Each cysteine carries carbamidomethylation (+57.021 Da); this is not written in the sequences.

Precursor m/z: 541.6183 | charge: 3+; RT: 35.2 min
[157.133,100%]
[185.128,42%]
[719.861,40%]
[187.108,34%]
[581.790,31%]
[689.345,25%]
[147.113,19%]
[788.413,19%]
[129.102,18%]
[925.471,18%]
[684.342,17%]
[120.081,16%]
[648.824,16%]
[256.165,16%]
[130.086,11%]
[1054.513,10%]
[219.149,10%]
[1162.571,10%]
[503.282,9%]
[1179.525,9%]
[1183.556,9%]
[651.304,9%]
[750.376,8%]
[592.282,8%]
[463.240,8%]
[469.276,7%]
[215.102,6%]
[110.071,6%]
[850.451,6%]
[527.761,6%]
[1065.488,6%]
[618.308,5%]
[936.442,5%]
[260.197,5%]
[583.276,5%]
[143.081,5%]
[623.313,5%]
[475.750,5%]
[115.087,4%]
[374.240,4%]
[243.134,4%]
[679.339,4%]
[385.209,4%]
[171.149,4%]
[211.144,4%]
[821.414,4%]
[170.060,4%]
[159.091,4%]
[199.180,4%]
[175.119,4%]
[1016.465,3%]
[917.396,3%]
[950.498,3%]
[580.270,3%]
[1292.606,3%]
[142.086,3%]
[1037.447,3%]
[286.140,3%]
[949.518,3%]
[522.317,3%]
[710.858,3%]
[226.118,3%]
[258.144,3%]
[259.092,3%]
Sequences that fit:
  ALAALEEHVADENLK (confidence 99%)
Mods: none
Theoretical neutral mass: 1621.8312 Da
Precursor error: +1.2 ppm
Matched intensity: 66%
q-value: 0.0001
From protein: Oxidoreductase-like domain-containing protein 1 (OXLD1, Q5BKU9)
Residues: 118-132
Protein's organism: Homo sapiens
Peak identities:
[157.133,100%] a2
[185.128,42%] b2
[719.861,40%] y13++
[187.108,34%] none
[581.790,31%] none
[689.345,25%] y6
[147.113,19%] y1
[788.413,19%] y7
[129.102,18%] y1-H2O
[925.471,18%] y8
[684.342,17%] y12++
[120.081,16%] none
[648.824,16%] y11++
[256.165,16%] b3
[130.086,11%] y1-NH3
[1054.513,10%] y9
[219.149,10%] none
[1162.571,10%] none
[503.282,9%] y4
[1179.525,9%] none
[1183.556,9%] y10
[651.304,9%] none
[750.376,8%] none
[592.282,8%] y10++
[463.240,8%] y8++
[469.276,7%] none
[215.102,6%] none
[110.071,6%] immonium H
[850.451,6%] none
[527.761,6%] y9++
[1065.488,6%] none
[618.308,5%] y5
[936.442,5%] none
[260.197,5%] y2
[583.276,5%] y10-H2O++
[143.081,5%] int AA
[623.313,5%] none
[475.750,5%] none
[115.087,4%] int AA-CO
[374.240,4%] y3
[243.134,4%] int LE
[679.339,4%] none
[385.209,4%] int AALE
[171.149,4%] none
[211.144,4%] none
[821.414,4%] none
[170.060,4%] none
[159.091,4%] none
[199.180,4%] none
[175.119,4%] none
[1016.465,3%] none
[917.396,3%] none
[950.498,3%] none
[580.270,3%] none
[1292.606,3%] none
[142.086,3%] none
[1037.447,3%] none
[286.140,3%] int VAD
[949.518,3%] none
[522.317,3%] none
[710.858,3%] y13-H2O++
[226.118,3%] none
[258.144,3%] none
[259.092,3%] int EE

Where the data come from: The sample comes from Homo sapiens. Sample details: material: right atrium biopsy; clinical group: mitral valve regurgitation; fraction: 8. The proteins underwent trypsin digestion. Which instrument and fragmentation? Q Exactive and HCD.